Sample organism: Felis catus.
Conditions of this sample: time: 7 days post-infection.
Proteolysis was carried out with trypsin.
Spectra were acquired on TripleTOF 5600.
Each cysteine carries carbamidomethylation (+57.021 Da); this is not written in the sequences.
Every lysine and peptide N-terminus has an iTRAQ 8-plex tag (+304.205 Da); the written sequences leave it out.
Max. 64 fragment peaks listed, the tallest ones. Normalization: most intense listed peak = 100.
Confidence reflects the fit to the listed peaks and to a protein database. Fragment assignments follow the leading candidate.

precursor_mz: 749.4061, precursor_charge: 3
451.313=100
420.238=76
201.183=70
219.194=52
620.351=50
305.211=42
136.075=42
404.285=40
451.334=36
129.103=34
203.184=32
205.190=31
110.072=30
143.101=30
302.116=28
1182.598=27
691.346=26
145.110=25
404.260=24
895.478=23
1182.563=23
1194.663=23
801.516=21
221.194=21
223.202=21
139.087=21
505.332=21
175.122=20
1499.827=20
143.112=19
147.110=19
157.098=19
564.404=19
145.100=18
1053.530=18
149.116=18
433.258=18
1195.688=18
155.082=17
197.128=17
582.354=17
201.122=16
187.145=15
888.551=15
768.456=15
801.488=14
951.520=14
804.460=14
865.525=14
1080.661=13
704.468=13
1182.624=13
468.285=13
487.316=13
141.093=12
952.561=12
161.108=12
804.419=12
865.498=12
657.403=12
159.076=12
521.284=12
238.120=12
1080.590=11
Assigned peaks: 451.313 -> y_1 +K; 564.404 -> y_2 +I; 768.456 -> y_4 +GM(ox); 865.525 -> y_5 +P; 433.258 -> y_5++; 952.561 -> y_6 +S; 1194.663 -> y_8 +EI; 1499.827 -> y_11 +FTG; 404.285 -> b_1 +V; 505.332 -> b_2 +T; 704.468 -> y_4-CH4SO; 801.516 -> y_5-CH4SO; 888.551 -> y_6-CH4SO; 487.316 -> b_2-H2O; 305.211 -> intact tag
Candidate: VTNGAFTGEISPGM(ox)IK
Match confidence: 0.90
Runners-up: n/a
Formula: C85[13C]14H164N24[15N]2O30S; Mass error: -12.1 ppm; Explained intensity: 25%; From protein: Triosephosphate isomerase (USP5, A0ABI7XRR2); Position in protein: 911-926; Observed mass: 2245.196 Da; Order not fixed by the main ion series: N3-A5, F6-G8, E9-I10, G13-M14